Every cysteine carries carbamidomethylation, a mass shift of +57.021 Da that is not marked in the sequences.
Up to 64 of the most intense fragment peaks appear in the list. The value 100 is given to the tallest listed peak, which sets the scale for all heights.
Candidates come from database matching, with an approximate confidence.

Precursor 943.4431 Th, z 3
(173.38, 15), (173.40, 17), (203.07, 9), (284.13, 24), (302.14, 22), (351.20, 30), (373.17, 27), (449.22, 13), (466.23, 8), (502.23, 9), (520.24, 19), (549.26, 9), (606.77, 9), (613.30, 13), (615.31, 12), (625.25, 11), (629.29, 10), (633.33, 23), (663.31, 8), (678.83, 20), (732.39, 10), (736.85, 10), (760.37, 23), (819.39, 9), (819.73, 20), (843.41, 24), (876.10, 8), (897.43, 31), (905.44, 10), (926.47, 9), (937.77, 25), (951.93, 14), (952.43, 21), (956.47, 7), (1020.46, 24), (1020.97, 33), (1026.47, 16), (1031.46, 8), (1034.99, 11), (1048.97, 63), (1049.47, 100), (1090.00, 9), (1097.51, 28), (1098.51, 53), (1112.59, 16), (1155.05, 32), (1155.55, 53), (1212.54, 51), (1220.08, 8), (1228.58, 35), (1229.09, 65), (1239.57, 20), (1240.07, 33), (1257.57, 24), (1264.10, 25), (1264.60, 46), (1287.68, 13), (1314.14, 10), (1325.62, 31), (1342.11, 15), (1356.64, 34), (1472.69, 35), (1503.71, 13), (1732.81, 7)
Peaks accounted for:
- b2, 203.07
- b3-H2O, 284.13
- b3, 302.14
- y3, 351.20
- b4, 373.17
- y7 2+, 449.22
- y4, 466.23
- b5-H2O, 502.23
- b5, 520.24
- y9 2+, 549.26
- y10 2+, 606.77
- y5, 613.30
- b6-H2O, 615.31
- b12 2+, 629.29
- b6, 633.33
- y11 2+, 663.31
- b13 2+, 678.83
- b7, 732.39
- y12 2+, 736.85
- y6, 760.37
- y14 2+, 843.41
- y23 3+, 876.10
- y7, 897.43
- b9, 926.47
- parent-NH3 3+, 937.77
- y16 2+, 951.93
- y16 2+ iso1, 952.43
- y17 2+, 1020.46
- y17 2+ iso1, 1020.97
- y8, 1026.47
- b19 2+, 1034.99
- y18 2+, 1048.97
- y18 2+ iso1, 1049.47
- y19-NH3 2+, 1090.00
- y9, 1097.51
- y19 2+, 1098.51
- y20 2+, 1155.05
- y20 2+ iso1, 1155.55
- y10, 1212.54
- y21-NH3 2+, 1220.08
- y21 2+, 1228.58
- y21 2+ iso1, 1229.09
- b22 2+, 1239.57
- b22 2+ iso1, 1240.07
- b12, 1257.57
- y22 2+, 1264.10
- y22 2+ iso1, 1264.60
- y11, 1325.62
- b13, 1356.64
- y12, 1472.69
- b14, 1503.71
Candidates:
#1 DSVAFLVGHGCNVFLDAEHFFDGFK (99%)
Elemental formula: C131H182N32O37S
Error: +0.4 ppm
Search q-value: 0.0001
Neutral mass: 2827.307 Da

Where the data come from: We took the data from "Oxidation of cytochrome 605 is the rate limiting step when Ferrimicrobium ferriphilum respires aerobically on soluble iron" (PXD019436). The sample originates from Ferrimicrobium acidiphilum DSM 19497. Experimental condition: run type: fraction series; strain: DSM 19497; material: cells; fraction: basic reverse phase fraction 04. Digestion enzyme: trypsin. The instrument in this experiment was Orbitrap Fusion; ions were fragmented by HCD.